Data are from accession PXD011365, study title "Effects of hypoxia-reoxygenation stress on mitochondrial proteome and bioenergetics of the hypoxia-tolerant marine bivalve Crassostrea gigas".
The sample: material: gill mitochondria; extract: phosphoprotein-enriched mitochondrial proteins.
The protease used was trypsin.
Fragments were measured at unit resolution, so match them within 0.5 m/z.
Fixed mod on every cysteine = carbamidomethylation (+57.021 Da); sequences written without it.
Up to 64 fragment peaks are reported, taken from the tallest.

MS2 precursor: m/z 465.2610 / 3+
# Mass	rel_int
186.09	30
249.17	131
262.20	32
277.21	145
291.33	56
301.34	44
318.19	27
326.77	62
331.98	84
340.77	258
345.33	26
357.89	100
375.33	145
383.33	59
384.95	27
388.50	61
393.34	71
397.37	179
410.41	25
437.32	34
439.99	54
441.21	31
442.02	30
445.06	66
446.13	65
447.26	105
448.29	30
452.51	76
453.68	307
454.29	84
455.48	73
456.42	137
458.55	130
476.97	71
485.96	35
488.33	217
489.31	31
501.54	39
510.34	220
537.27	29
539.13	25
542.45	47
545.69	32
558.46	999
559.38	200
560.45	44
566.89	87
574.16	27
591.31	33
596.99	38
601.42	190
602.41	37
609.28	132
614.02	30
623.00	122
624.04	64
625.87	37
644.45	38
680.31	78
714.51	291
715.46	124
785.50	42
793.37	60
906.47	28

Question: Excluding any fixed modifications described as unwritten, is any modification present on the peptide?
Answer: No, none.

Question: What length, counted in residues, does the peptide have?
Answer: It has 12 residues.

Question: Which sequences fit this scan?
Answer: EHENVALLLLDK
Match probability: 99%
Competing matches: none found

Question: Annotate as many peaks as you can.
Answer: b2-H2O 249.17 | y2 262.20 | b6^2 340.77 | y6^2 357.89 | y3 375.33 | y7^2 393.34 | b7^2 397.37 | b8^2 453.68 | y4 488.33 | y4 M+1 489.31 | b9^2 or b4 510.34 | b10^2 566.89 | b5-H2O 591.31 | y5 601.42 | y5 M+1 602.41 | b5 609.28 | b6 680.31 | y6 714.51 | y6 M+1 715.46 | y7 785.50 | b7 793.37 | b8 906.47

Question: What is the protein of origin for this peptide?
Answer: Serine/threonine-protein phosphatase 6 regulatory ankyrin repeat subunit A (CGI_10012572, K1QNR3), residues 885 to 896; number of other genes with the same peptide: 2.

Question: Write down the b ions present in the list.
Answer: b5, b6, b7, b8 and b10.

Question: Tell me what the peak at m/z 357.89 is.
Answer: m/z 357.89: y6^2, the last 6 residues (LLLLDK), charge 2+.

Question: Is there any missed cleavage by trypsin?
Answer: Zero.